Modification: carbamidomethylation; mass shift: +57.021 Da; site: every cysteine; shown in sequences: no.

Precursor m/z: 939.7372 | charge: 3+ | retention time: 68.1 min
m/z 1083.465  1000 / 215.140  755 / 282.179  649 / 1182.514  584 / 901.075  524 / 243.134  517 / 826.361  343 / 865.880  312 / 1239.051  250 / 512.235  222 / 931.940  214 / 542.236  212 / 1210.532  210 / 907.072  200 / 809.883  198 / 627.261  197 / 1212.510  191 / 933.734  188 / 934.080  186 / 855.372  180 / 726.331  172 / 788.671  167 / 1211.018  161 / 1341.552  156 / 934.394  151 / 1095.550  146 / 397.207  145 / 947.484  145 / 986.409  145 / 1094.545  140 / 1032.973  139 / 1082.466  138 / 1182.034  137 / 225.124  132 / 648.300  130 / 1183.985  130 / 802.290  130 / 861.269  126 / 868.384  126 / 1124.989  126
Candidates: {"ELLDS(ph)DSDK(+4)PCK(+4)EEPMEVDDDMK(+4)": "95%"}
Calculated mass: 2816.1869 Da
Matched intensity: 68%
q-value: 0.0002
Observed mass: 2816.190 Da
Ion assignments:
m/z 1083.465  1000 "y9" / 215.140  755 "a2" / 282.179  649 "y2" / 1182.514  584 "y20-H3PO4++" / 901.075  524 "?" / 243.134  517 "b2" / 826.361  343 "?" / 865.880  312 "y14++" / 1239.051  250 "y21-H3PO4++" / 512.235  222 "y4" / 931.940  214 "y15++" / 542.236  212 "y9++" / 1210.532  210 "?" / 907.072  200 "precursor-H3PO4+++" / 809.883  198 "?" / 627.261  197 "y5" / 1212.510  191 "y10" / 933.734  188 "precursor-H2O+++" / 934.080  186 "?" / 855.372  180 "y7" / 726.331  172 "y6" / 788.671  167 "?" / 1211.018  161 "?" / 1341.552  156 "y11" / 934.394  151 "?" / 1095.550  146 "?" / 397.207  145 "y3" / 947.484  145 "?" / 986.409  145 "y8" / 1094.545  140 "?" / 1032.973  139 "y17++" / 1082.466  138 "?" / 1182.034  137 "?" / 225.124  132 "b2-H2O" / 648.300  130 "internal-PCK(+4)EE" / 1183.985  130 "?" / 802.290  130 "?" / 861.269  126 "?" / 868.384  126 "?" / 1124.989  126 "y19-H3PO4++"

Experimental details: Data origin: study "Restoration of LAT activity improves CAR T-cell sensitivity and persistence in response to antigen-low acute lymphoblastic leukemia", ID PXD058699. Sample from Homo sapiens. Experimental condition: strain: Jurkat (CD22BBz CAR clone) co-incubated with NALM6; material: cells; time: 15 min co-incubation; extract: phosphopeptides (TiO2 and Fe-NTA enrichment); fraction: high pH fraction 6. The digesting enzyme was trypsin. The instrument was Q Exactive HF-X, and the fragmentation method was HCD.